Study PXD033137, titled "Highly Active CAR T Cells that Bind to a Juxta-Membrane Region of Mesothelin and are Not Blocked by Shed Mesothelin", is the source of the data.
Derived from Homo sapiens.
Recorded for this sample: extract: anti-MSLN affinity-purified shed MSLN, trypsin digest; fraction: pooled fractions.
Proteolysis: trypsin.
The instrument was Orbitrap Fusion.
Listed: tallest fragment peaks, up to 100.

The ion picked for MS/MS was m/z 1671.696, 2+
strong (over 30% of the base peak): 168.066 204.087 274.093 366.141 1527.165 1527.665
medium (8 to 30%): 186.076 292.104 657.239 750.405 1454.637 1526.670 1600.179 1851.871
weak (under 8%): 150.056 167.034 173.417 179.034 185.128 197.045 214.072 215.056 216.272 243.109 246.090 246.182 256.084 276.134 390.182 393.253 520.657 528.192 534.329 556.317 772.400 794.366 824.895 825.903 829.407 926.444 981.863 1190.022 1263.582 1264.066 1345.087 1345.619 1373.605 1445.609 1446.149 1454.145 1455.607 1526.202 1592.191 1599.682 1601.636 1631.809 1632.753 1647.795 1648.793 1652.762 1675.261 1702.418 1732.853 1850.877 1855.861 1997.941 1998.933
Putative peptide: LAFQNMNGSEYFVK carrying about 1695 Da of N-glycan of unsettled composition
Assignment confidence: 90%
Not ruled out: none
Ion assignments:
168.07 oxonium HexNAc-2H2O
185.13 b2
186.08 oxonium HexNAc-H2O
204.09 oxonium HexNAc
243.11 QN internal
246.09 NM internal
246.18 y2
274.09 oxonium NeuAc-H2O
276.13 FQ internal
292.10 oxonium NeuAc
366.14 oxonium HexHexNAc
390.18 FQN internal
393.25 y3
528.19 oxonium Hex2HexNAc
556.32 y4
657.24 oxonium HexHexNAcNeuAc
772.40 y6
829.41 y7
1647.80 Y0
1850.88 Y1